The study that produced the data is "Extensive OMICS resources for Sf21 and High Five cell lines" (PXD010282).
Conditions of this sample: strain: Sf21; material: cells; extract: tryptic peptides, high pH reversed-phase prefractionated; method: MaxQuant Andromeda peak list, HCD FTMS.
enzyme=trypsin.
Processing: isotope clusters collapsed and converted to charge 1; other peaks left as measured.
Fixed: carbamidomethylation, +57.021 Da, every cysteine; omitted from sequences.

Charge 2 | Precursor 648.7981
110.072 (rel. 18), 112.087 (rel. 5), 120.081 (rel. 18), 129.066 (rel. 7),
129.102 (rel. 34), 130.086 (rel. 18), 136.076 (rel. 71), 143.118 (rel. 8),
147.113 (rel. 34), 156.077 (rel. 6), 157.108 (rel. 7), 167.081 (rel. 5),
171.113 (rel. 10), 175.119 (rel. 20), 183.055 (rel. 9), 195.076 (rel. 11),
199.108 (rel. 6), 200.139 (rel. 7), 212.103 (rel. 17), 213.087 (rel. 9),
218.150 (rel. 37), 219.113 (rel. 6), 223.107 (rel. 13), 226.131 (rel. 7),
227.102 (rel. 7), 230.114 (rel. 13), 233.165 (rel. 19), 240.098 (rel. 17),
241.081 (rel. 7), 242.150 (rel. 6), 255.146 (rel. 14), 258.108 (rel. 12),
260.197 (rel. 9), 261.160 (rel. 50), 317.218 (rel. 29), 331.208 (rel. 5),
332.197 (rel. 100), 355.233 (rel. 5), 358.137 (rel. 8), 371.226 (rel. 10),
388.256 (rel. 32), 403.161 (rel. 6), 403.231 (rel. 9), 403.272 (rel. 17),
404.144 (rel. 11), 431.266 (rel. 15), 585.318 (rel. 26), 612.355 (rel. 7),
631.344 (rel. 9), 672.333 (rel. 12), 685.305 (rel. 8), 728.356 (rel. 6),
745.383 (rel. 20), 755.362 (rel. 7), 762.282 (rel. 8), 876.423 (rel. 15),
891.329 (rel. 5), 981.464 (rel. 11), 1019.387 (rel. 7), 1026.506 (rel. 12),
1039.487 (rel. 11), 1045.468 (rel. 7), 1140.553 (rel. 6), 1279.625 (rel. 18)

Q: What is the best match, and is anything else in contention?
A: QEYMNNEQLK - confident, 99%

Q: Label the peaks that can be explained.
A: 147.113 y1; 260.197 y2; 388.256 y3; 631.344 y5; 745.383 y6; 876.423 y7; 1039.487 y8; 258.108 b2; 129.102 y1-H2O; 130.086 y1-NH3; 371.226 y3-NH3; 728.356 y6-NH3; 240.098 b2-H2O; 241.081 b2-NH3; 403.161 b3-H2O; 404.144 b3-NH3; 762.282 b6-H2O; 891.329 b7-H2O; 1019.387 b8-H2O; 230.114 a2; 358.137 internal NNE; 136.076 immonium Y

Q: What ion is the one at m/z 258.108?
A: m/z 258.108, ion b2, the first 2 residues (QE), charge 1+.

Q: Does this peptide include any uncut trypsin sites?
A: Zero missed sites.

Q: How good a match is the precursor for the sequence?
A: The expected m/z is 648.7981, making the error 0.0 ppm.

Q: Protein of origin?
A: Myosin-11 (LOC118278200, A0A9R0ERF0, Spodoptera frugiperda), residues 160 to 169 (not unique: other genes encoding it, 1).